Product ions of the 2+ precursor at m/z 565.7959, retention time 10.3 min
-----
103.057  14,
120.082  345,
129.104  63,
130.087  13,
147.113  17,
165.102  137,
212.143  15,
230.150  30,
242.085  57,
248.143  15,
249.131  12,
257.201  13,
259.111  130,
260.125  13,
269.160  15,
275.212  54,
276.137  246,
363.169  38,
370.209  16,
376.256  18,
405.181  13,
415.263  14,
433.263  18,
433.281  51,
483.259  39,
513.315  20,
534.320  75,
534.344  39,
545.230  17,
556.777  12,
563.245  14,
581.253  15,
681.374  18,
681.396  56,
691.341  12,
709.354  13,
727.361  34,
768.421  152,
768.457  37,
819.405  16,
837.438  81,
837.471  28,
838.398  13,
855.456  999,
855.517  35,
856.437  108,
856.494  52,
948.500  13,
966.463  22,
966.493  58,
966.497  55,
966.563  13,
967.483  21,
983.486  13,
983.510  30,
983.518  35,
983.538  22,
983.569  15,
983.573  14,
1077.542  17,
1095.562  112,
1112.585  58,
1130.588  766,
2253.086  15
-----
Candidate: FQSSFTGTKK
Match confidence: 0.99
Could also be: none
PTMs: none | Elemental formula: C51H79N13O16 | Calculated mass: 1129.5768 Da | Explained intensity: 74% | Bonds covered: 9 of 9 | Order not shown by the fragments: none
What each peak is: imm(F) = 120.082, y1-H2O = 129.104, y1-NH3 = 130.087, y1 = 147.113, TK internal = 230.150, a2 = 248.143, b2-NH3 = 259.111, TGT internal = 260.125, y2 = 275.212, b2 = 276.137, b3 = 363.169, y3 = 376.256, y4-H2O = 415.263, y4 = 433.281, y9-H2O²⁺ = 483.259, y5 = 534.320, y6 = 681.396, y7 = 768.421, y8-H2O = 837.438, y8 = 855.456, b9-H2O = 966.463, y9-NH3 = 966.493, y9 = 983.518, prec = 1130.588

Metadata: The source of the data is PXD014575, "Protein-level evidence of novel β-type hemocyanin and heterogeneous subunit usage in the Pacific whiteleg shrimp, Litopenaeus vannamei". Sample organism: Penaeus vannamei. The study asks whether hemocyanin isoforms predicted from the genome of the Pacific whiteleg shrimp, including a β-type subunit, are present as proteins, and how they are arranged in hexamer and dodecamer oligomers. Hemocyanin oligomer fractions from shrimp hemolymph were separated by size-exclusion HPLC, and each fraction was analysed by LC-MS/MS to identify its subunit isoforms. The sample: material: hemolymph. Cleavage enzyme: trypsin. MS used: TripleTOF 5600.